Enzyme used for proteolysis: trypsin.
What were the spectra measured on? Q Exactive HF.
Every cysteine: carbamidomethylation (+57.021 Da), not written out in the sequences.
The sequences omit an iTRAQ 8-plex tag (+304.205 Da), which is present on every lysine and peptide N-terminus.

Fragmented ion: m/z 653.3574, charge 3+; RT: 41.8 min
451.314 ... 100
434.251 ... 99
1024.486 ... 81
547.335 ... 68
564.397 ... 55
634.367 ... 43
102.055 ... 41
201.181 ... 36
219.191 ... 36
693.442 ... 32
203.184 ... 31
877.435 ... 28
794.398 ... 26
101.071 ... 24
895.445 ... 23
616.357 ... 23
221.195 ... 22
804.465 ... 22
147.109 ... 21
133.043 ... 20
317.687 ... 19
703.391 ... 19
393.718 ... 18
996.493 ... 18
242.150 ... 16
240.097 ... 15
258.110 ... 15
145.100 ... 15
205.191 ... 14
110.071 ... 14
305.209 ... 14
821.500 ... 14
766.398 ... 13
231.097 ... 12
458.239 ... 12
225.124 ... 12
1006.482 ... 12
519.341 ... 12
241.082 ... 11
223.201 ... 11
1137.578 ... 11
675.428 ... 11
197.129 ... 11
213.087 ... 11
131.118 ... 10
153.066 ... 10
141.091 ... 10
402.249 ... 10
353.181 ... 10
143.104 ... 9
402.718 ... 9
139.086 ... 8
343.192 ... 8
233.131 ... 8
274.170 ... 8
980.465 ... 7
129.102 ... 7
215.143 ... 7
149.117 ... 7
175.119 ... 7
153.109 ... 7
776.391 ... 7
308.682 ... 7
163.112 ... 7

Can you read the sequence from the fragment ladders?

The precursor's neutral mass is 1957.050 Da, given m/z 653.3574 and charge 3+.

y series | from C-terminus | start H2O + H+ (19.018):
y1 451.314: +432.296 = K(+304.21)
y2 564.397: +113.083 = L/I
y3 693.442: +129.045 = E
y4 821.500: +128.058 = Q
MH+ minus the last y ion: 1136.56 = an unread stretch

b ladder as read from the N-terminus, with a proton (1.007) as the base:
b1 434.251: +433.244 = E with the terminal +304.21
b2 547.335: +113.084 = L/I
b3 634.367: +87.032 = S
b4 794.398: +160.031 = C(+57.02)
b5 895.445: +101.047 = T
b6 1024.486: +129.041 = E
b7 1137.578: +113.092 = L/I

The peptide ELSCTELQELK is the match, with a theoretical mass of 1957.065 Da. The masses do not tell L from I, so that choice is not read from the ladders.

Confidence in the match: 99%
Annotation: 451.31 (y1), 434.25 (b1), 1024.49 (b6), 547.34 (b2), 564.40 (y2), 634.37 (b3), 102.06 (Imm-E), 693.44 (y3), 877.44 (b5-18), 794.40 (b4), 101.07 (Imm-Q), 895.45 (b5), 616.36 (b3-18), 804.47 (y4-17), 133.04 (Imm-C(cam)), 996.49 (a6), 242.15 (int LQ), 305.21 (tag ion), 821.50 (y4), 766.40 (a4), 231.10 (int TE), 1006.48 (b6-18), 519.34 (a2), 1137.58 (b7), 675.43 (y3-18), 213.09 (int TE-18), 402.25 (y4-18^2), 776.39 (b4-18)